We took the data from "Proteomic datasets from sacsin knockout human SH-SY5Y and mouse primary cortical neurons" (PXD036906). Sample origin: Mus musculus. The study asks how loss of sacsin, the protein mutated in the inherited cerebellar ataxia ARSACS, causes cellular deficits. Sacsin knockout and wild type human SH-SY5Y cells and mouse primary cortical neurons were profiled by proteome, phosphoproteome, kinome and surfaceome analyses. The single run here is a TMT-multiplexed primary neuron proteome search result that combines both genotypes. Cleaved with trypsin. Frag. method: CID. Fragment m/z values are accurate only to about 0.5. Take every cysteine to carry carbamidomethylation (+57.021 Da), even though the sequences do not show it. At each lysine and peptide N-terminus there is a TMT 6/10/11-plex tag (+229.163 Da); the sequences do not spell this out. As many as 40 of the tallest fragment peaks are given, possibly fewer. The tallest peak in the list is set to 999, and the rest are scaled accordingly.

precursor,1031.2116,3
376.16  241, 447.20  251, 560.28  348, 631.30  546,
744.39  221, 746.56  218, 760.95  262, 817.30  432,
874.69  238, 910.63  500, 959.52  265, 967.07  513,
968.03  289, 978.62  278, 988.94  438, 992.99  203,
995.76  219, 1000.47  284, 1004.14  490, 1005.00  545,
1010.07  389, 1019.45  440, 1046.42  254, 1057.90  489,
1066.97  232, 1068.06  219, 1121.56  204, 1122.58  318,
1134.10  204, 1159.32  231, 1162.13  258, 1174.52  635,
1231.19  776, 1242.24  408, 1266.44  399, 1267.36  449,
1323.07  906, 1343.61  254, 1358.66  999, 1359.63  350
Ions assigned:
376.16 → y1
447.20 → y2
560.28 → y3
631.30 → y4
744.39 → y5
760.95 → b11^2
817.30 → b12^2
874.69 → b13^2
910.63 → b14^2
959.52 → y7
967.07 → b15^2
1046.42 → y8
1057.90 → y17^2
1066.97 → b17^2
1122.58 → y18^2
1174.52 → b19^2
1231.19 → b20^2
1266.44 → b21^2
1267.36 → y21^2
1323.07 → b22^2
1343.61 → y11
1358.66 → b23^2
Sequence: ESLSSDEQDHYLDALLSSQLALAK, confident
Mods: only the fixed ones; Intensity explained: 63%; Cleavages seen: 15 of 23; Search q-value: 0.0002; Protein's organism: Mus musculus; Order not shown by the fragments: E1-L3, S4-D6, Q8-Y11, S18-Q19